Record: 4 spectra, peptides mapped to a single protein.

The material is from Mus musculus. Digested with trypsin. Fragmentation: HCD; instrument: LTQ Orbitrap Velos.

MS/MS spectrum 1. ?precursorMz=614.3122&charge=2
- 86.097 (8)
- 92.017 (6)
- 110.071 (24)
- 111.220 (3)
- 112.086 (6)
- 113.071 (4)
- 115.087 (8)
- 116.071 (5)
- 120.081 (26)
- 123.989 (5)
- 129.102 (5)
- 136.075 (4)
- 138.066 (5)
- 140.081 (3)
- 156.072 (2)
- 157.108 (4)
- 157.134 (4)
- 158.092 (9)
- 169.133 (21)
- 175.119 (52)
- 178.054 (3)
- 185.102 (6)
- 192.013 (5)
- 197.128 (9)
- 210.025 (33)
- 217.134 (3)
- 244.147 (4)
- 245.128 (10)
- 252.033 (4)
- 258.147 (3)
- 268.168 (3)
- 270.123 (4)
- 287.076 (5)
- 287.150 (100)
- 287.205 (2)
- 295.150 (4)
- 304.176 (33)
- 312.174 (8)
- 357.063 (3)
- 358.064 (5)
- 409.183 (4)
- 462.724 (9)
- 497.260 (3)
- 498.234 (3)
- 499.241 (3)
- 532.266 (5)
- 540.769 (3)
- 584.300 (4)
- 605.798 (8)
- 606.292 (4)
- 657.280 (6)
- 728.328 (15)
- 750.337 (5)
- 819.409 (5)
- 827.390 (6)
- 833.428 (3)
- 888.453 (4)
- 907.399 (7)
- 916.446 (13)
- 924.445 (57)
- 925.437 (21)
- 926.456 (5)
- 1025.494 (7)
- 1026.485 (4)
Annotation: immonium H 110.071, immonium R-NH3 112.086, immonium F 120.081, y1-H2O 157.108, y1-NH3 158.092, PV-CO internal 169.133, y1 175.119, PV internal 197.128, b2-NH3 287.150, y2-NH3 295.150, b2 304.176, y2 312.174, y8(2+) 462.724, y4 497.260, y9-NH3(2+) 532.266, y9(2+) 540.769, precursor-NH3(2+) 605.798, y5 657.280, y6 728.328, y7 827.390, a8 888.453, b8 916.446, y8 924.445
Candidate peptides:
1. FRPVAC[Carbamidomethyl]ANHR, almost certain

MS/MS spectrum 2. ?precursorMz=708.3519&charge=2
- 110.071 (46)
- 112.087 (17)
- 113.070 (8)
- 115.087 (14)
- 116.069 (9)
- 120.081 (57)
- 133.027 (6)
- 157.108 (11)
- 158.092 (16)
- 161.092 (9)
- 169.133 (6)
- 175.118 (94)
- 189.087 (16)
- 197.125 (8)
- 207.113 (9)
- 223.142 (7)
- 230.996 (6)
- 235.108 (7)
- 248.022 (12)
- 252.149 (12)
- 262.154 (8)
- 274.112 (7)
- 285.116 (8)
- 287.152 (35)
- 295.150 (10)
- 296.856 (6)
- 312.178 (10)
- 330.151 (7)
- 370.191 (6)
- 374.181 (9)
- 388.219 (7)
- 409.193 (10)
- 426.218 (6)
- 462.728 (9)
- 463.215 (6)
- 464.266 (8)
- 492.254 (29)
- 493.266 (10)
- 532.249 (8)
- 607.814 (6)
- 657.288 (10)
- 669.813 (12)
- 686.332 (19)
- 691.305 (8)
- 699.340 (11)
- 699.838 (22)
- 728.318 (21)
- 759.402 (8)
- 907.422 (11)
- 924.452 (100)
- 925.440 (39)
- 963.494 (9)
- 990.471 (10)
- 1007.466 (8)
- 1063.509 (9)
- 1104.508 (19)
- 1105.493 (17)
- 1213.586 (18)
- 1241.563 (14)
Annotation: immonium H 110.071, immonium R-NH3 112.087, immonium F 120.081, y1-H2O 157.108, y1-NH3 158.092, a2 161.092, y1 175.118, b2 189.087, SF-CO internal 207.113, SF internal 235.108, y2-NH3 295.150, y2 312.178, y3-NH3 409.193, y3 426.218, y8(2+) 462.728, b4 492.254, y5 657.288, precursor-H2O(2+) 699.340, precursor-NH3(2+) 699.838, y6 728.318, b7 759.402, y8-NH3 907.422, y8 924.452, b9 990.471, y9-NH3 1063.509, b10 1104.508, a11 1213.586, b11 1241.563
Candidate peptides:
1. TSFRPVAC[Carbamidomethyl]ANHR, almost certain

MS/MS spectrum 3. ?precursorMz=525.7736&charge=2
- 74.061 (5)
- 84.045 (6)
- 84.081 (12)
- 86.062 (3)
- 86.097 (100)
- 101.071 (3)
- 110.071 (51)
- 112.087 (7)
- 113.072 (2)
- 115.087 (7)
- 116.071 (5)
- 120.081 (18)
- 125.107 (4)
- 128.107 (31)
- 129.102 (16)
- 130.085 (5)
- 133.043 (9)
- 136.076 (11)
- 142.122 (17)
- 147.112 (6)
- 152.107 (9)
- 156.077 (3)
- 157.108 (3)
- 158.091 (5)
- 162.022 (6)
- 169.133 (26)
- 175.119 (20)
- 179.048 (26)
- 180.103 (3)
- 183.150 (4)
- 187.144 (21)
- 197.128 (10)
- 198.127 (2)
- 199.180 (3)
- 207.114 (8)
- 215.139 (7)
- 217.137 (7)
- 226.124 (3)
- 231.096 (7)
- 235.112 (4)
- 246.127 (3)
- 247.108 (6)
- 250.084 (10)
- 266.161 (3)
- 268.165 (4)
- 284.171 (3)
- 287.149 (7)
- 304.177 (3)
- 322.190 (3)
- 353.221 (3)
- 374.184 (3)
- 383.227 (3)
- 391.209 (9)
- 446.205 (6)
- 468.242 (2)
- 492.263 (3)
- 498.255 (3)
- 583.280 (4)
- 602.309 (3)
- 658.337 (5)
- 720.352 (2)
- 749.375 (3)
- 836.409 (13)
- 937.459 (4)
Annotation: immonium T 74.061, immonium L/I 86.097, immonium R-NH3 112.087, immonium F 120.081, immonium C(cam) 133.043, y1 179.048, a2 187.144, b2-H2O 197.128, b2 215.139, y2 250.084, PVA internal 268.165, SFR internal 391.209, y4 446.205, y5 602.309, y6 749.375, y7 836.409, y8 937.459
Candidate peptides:
1. LTSFRPVAC[Carbamidomethyl], almost certain

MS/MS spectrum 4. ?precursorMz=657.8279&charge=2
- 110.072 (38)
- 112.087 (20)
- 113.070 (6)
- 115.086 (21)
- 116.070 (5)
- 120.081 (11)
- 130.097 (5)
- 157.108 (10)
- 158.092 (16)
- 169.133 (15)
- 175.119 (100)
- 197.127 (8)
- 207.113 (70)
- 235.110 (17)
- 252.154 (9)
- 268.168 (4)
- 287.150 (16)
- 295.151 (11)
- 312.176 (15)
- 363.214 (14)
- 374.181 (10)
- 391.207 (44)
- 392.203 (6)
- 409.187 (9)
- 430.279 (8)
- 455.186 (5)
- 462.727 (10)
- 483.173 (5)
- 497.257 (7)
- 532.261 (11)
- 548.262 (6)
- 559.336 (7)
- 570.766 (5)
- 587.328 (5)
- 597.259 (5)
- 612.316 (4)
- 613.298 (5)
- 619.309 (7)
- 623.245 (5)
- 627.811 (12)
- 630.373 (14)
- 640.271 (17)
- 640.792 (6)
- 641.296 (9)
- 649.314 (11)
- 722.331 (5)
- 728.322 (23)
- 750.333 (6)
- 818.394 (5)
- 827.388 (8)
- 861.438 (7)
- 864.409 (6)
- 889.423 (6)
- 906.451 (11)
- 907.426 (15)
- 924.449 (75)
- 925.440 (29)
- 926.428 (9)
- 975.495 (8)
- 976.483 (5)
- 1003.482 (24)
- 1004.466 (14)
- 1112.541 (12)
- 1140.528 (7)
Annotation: immonium H 110.072, immonium R-NH3 112.087, immonium F 120.081, y1-H2O 157.108, y1-NH3 158.092, PV-CO internal 169.133, y1 175.119, PV internal 197.127, a2 207.113, b2 235.110, y2-NH3 295.151, y2 312.176, a3 363.214, b3-NH3 374.181, b3 391.207, y3-NH3 409.187, y8(2+) 462.727, C[Carbamidomethyl]ANH internal 483.173, y4 497.257, y9-NH3(2+) 532.261, a5 559.336, b10(2+) 570.766, b5 587.328, y5-NH3 640.271, precursor-NH3(2+) 649.314, y6 728.322, b7 818.394, y7 827.388, a8 861.438, b8 889.423, y8-NH3 907.426, y8 924.449, b9 1003.482, a10 1112.541, b10 1140.528
Candidate peptides:
1. SFRPVAC[Carbamidomethyl]ANHR, almost certain

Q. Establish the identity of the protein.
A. Beta-crystallin A4 (Cryba4, Q9JJV0).

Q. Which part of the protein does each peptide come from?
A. LTSFRPVAC (91-99), TSFRPVACANHR (92-103), SFRPVACANHR (93-103), FRPVACANHR (94-103).

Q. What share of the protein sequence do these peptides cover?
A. In residues: 13 of 196, or 7%.